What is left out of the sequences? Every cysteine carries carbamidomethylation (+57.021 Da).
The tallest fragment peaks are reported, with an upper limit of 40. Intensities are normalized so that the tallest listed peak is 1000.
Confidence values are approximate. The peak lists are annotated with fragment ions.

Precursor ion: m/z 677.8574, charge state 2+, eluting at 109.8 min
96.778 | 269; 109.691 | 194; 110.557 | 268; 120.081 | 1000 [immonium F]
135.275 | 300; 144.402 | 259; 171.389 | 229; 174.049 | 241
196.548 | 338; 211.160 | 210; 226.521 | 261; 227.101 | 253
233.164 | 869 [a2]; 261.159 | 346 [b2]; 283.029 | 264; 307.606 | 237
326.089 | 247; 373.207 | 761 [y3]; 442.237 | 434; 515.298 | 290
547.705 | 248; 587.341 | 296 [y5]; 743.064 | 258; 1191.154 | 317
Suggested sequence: FLFMTQTLPEK (prob. 90%)
Molecular formula: C64H99N13O17S; Monoisotopic mass: 1353.7003 Da; Cleavages seen: 3 of 10; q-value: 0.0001; Precursor neutral mass: 1353.700 Da; Order not fixed by the main ion series: F1-L2, F3-Q6, T7-L8, P9-K11

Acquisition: Sample origin: Sparus aurata. The sample: material: liver; trial: hypoxia; time: 48 h. Enzyme: trypsin. Source instrument: Q Exactive.